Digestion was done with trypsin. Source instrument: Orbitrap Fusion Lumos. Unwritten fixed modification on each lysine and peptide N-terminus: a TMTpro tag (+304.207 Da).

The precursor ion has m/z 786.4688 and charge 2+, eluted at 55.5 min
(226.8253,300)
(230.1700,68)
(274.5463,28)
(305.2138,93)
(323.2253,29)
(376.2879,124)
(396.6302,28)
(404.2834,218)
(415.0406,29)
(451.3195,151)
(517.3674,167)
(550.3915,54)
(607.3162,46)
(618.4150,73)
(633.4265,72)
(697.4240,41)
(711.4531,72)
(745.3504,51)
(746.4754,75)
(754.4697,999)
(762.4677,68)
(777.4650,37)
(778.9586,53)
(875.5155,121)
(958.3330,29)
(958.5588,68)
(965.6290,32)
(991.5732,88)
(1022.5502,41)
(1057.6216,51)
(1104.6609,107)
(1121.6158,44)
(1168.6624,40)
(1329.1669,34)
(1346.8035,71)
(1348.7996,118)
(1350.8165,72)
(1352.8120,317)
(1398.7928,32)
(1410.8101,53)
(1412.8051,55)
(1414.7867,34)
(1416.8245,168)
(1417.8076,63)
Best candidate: VLTQEM[Oxidation]VK
P(correct): 99%
Mods: oxidation on M6
Molecular formula: C57[13C]14H124N12[15N]4O20S
Calculated mass: 1570.9250 Da
Precursor mass error: -1.2 ppm
Measured neutral mass: 1570.923 Da
Order taken from the database: none
Fragment annotation:
whole tag 305.2138
a1 376.2879
b1 404.2834
y1 451.3195
b2 517.3674
y2 550.3915
b3 618.4150
y3-CH4SO 633.4265
y3 697.4240
b4 746.4754
precursor-CH4SO++ 754.4697
y4-CH4SO 762.4677
precursor-H2O++ 777.4650
b5 875.5155
b6-CH4SO 958.5588
y6-CH4SO 991.5732
b6 1022.5502
b7-CH4SO 1057.6216
y7-CH4SO 1104.6609
b7 1121.6158
y7 1168.6624